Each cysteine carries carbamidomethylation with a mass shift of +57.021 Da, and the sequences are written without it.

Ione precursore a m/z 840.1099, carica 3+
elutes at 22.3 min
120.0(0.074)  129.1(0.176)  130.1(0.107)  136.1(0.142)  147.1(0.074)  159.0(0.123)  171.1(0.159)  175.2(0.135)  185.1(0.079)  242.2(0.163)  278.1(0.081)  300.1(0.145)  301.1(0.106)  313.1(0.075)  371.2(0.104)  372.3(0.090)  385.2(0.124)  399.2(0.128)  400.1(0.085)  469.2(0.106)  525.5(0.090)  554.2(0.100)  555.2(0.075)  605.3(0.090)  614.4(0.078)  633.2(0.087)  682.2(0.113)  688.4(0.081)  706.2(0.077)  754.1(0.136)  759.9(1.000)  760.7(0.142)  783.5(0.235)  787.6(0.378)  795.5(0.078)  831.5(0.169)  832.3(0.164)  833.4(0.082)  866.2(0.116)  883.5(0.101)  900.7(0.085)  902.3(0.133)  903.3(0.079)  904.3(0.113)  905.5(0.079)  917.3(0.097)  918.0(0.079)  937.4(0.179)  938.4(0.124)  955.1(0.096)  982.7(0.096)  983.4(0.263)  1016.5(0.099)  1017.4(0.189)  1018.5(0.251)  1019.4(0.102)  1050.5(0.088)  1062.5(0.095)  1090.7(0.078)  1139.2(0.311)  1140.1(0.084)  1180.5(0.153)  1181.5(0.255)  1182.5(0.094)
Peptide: VAAPGSAGGQTTQQTLIAALQHNQR
Posterior probability: 0.99
Could also be: none close
Formula: C105H176N36O36
Theoretical neutral mass: 2517.3048 Da
Precursor mass error: +1.2 ppm
Share of listed intensity explained: 35%
Backbone bonds with an ion: 10 of 24
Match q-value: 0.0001
Precursor neutral mass: 2517.308 Da
Residues whose order the peaks leave open: V1-A2, A7-L16, Q21-Q24
Fragment annotation: 171.1 is b2; 175.2 is y1; 242.2 is b3; 554.2 is y4 or b7; 682.2 is y5; 759.9 is y22 3+; 795.5 is y6; 937.4 is y8; 938.4 is y8 isotope; 983.4 is y18 2+ or b21 2+; 1018.5 is y19 2+; 1050.5 is y9; 1062.5 is y20 2+; 1090.7 is y21 2+; 1139.2 is y22 2+

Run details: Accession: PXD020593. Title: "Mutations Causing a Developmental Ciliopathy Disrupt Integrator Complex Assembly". Organisms in this study: Drosophila melanogaster and Homo sapiens. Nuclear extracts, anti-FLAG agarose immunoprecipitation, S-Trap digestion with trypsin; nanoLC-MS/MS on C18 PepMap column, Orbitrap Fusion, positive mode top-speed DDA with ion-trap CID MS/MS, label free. Experimental condition: strain: S2. Protein cleavage by trypsin. Analysis was carried out on Orbitrap Fusion. MS2 resolution: low (0.5 m/z tolerance).